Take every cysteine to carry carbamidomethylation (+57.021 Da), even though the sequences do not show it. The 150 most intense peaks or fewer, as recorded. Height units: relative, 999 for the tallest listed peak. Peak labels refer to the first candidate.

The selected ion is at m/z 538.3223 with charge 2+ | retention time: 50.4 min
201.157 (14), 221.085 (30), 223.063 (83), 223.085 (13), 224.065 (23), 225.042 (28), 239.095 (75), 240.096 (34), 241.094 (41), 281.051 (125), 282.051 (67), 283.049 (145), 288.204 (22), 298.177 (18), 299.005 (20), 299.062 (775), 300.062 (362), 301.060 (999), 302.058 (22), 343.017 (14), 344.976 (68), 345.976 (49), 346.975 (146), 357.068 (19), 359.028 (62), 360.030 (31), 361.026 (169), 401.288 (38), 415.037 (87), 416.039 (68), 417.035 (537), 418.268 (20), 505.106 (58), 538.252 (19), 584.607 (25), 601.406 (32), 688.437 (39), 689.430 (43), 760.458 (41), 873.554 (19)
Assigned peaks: 298.177 b(3)-H2O; 418.268 y(4); 689.430 y(6); 760.458 y(7); 873.554 y(8)
First choice: TTLAAK[Lactyl]LSAK
Estimated probability: 0.25
Also possible: TTLAAKLSAK[Lactyl] (0.15)
The fragments leave the site open.

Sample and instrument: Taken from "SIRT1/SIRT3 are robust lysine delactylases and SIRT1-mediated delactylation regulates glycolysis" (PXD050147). The analysed material came from Homo sapiens. Sample details: strain: HepG2; material: cells; health: hepatoblastoma; genotype: SIRT1 knockout; extract: lysine lactylation peptide enrichment (pan anti-Kla). Proteolytic enzyme: trypsin. The instrument was Q Exactive HF, and the fragmentation method was HCD.